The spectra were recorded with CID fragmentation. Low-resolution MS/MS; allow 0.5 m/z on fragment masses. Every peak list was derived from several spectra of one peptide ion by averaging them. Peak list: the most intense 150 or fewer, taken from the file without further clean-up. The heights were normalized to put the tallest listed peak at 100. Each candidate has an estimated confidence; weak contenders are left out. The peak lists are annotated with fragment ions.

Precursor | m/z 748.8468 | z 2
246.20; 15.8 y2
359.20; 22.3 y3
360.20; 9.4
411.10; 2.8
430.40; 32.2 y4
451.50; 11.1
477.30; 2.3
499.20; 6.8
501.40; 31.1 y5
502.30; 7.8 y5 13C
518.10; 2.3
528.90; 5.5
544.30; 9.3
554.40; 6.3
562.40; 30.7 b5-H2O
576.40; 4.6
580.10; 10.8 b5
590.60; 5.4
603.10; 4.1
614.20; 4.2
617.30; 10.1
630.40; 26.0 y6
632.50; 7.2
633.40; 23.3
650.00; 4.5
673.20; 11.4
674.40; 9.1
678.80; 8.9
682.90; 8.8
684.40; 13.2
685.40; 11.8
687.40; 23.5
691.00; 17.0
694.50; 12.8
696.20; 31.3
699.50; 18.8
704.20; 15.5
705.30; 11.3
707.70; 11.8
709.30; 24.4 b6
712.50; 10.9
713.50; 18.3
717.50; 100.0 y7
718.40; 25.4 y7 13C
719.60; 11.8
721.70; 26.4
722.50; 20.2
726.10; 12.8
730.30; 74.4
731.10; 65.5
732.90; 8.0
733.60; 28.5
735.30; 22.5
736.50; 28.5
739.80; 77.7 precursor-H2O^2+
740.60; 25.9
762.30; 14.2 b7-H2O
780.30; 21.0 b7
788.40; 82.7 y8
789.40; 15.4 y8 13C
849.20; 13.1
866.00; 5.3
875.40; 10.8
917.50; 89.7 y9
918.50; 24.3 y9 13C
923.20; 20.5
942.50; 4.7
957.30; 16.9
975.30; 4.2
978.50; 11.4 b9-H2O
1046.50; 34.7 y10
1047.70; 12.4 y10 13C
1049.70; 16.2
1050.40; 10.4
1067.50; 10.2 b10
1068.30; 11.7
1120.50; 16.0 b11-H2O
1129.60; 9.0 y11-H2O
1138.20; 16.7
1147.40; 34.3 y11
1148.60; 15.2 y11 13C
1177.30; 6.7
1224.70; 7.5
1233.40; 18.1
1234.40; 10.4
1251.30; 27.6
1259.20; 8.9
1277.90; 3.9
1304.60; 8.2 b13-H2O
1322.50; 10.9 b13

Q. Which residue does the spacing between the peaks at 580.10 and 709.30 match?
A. gap=129.20; residue=glutamate (E); residue mass=129.04

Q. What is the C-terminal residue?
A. Arginine, R.

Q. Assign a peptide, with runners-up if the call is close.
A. YGETEEASEAAIAR - 0.99

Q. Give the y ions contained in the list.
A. y2, y3, y4, y5, y6, y7, y8, y9, y10 and y11.

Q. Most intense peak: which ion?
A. m/z 717.50 is due to y7, that is, the last 7 residues (SEAAIAR), charge 1+.